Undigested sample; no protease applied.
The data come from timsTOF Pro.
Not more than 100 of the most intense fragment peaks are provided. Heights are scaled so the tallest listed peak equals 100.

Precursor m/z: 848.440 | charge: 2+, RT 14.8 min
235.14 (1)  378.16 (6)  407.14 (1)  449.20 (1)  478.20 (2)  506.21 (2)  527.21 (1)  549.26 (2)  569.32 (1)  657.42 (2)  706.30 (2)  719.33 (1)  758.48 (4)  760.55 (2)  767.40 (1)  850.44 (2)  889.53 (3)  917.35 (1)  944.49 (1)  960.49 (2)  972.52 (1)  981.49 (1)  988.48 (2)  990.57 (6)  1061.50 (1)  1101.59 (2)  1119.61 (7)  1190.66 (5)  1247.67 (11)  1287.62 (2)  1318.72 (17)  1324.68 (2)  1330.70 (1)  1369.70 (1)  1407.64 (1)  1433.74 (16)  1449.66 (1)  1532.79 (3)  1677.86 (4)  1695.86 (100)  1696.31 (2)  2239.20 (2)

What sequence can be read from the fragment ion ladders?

The 2+ precursor at m/z 848.440 corresponds to a neutral mass of 1694.865 Da.

y series, read from the C-terminus, starting from water plus a proton (19.018):
y 758.48: +739.46 = a gap (residues unknown)
y 889.53: +131.05 = M
y 990.57: +101.04 = T
y 1119.61: +129.04 = E
y 1190.66: +71.05 = A
y 1247.67: +57.01 = G
y 1318.72: +71.05 = A
y 1433.74: +115.02 = D
y 1532.79: +99.05 = V
MH+ minus the last y ion: 163.08 = Y

Stepping through the b ions from the N-terminus, beginning from a proton (1.007):
b 378.16: +377.15 = a gap (residues unknown)
b 449.20: +71.04 = A
b 706.30: +257.10 = a gap that fits A + W, or E + Q (order open)

What the steps support is YVDAGAETM[gap 739.46]; they leave the rest open.

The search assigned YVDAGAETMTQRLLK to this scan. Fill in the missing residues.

739.46 = TQRLLK (calculated 739.470)
Peptide mass: 1694.866 Da (calculated).

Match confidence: confident
Interpreted peaks: {"a2": 235.14, "b3": 378.16, "b4": 449.20, "b7": 706.30, "y6": 758.48, "y7": 889.53, "y8": 990.57, "y9": 1119.61, "y10": 1190.66, "y11": 1247.67, "y12": 1318.72, "y13": 1433.74, "y14": 1532.79, "parent": 1695.86}